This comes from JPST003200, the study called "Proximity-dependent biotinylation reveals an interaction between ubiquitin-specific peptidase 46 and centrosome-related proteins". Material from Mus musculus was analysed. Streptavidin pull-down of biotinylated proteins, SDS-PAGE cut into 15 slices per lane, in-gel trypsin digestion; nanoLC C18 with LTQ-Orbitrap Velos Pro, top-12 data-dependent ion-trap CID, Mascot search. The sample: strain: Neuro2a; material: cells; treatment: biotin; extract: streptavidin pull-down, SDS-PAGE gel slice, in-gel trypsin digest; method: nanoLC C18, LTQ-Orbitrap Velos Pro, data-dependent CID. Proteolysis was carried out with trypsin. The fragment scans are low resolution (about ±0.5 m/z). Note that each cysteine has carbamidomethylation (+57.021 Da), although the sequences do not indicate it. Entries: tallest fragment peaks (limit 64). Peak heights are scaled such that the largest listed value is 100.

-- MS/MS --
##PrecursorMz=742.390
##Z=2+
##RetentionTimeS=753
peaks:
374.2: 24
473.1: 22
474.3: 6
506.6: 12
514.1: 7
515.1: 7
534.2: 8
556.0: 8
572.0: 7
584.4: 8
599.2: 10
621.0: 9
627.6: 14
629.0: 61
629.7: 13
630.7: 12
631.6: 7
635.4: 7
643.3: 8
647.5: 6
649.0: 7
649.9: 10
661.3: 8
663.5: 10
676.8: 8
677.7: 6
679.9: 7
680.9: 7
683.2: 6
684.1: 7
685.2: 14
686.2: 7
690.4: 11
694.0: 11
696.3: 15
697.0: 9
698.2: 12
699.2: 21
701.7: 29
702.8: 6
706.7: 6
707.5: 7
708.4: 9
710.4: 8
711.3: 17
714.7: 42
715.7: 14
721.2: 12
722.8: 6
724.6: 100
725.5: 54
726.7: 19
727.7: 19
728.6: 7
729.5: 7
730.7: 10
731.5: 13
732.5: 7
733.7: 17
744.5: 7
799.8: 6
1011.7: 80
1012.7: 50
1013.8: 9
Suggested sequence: no confident match